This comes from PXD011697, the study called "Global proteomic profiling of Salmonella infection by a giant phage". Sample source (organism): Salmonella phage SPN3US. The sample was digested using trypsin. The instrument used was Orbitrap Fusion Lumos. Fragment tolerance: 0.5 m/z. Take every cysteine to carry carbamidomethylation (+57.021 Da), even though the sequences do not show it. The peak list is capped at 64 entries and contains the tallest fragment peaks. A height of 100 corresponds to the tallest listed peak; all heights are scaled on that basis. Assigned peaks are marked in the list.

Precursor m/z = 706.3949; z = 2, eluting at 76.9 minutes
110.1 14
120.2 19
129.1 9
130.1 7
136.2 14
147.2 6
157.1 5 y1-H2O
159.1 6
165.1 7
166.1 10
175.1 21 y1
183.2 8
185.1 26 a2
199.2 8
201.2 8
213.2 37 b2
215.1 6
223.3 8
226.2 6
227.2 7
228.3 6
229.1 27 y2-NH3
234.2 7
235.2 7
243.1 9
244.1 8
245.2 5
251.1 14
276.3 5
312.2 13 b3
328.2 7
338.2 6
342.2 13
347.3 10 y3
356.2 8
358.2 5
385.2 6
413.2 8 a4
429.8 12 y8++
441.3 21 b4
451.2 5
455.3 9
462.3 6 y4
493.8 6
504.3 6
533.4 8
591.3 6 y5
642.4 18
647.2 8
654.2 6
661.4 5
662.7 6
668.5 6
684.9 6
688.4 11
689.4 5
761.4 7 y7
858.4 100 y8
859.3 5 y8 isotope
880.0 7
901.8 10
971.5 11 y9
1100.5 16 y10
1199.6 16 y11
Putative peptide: IVVELPGIQ(deam)DTAR
Chance of being right: 98%
Lower-ranked matches: n/a
Modified residues: deamidation on Q9
Molecular formula: C62H106N16O21
Theoretical neutral mass: 1410.7718 Da
Mass error: +2.4 ppm
Share of listed intensity explained: 49%
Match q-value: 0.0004
Neutral mass: 1410.775 Da
Stretches of unproven order: I1-V2, G7-I8, T11-A12